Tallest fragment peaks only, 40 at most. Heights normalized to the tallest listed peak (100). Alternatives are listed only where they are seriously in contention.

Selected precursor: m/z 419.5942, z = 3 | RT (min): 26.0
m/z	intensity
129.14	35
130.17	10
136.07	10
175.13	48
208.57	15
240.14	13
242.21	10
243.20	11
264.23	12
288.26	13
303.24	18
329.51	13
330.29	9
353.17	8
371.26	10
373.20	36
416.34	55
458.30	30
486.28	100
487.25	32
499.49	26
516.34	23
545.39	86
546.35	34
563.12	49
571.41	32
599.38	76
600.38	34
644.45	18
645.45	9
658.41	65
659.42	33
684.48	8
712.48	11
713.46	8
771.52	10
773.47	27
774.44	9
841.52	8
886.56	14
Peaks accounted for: 175.13: y1, 303.24: y2, 416.34: y3, 545.39: y4, 658.41: y5, 771.52: y6, 242.21: b2, 243.20: b4++, 546.35: y4 isotope, 659.42: y5 isotope
Hits: {"LKNELLEIKR picked at isotope +1": "very likely"}
Modified residues: none
Formula: C56H102N16O16
Calculated monoisotopic mass: 1254.7660 Da
Matched intensity: 35%
Backbone bonds with an ion: 7 of 9
Order not fixed by the main ion series: L1-K2, N3-E4

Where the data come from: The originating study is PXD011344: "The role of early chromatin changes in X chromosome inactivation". Derived from Mus musculus. Experimental condition: strain: TX1072 female embryonic stem cell line or derived clone; material: embryonic stem cell nuclear extract; extract: anti-FLAG immunoprecipitation, on-bead digest. The digestion used trypsin. Mass spectrometer: Orbitrap Fusion. Fragmentation method: HCD. The fragment scans are low resolution (about ±0.5 m/z).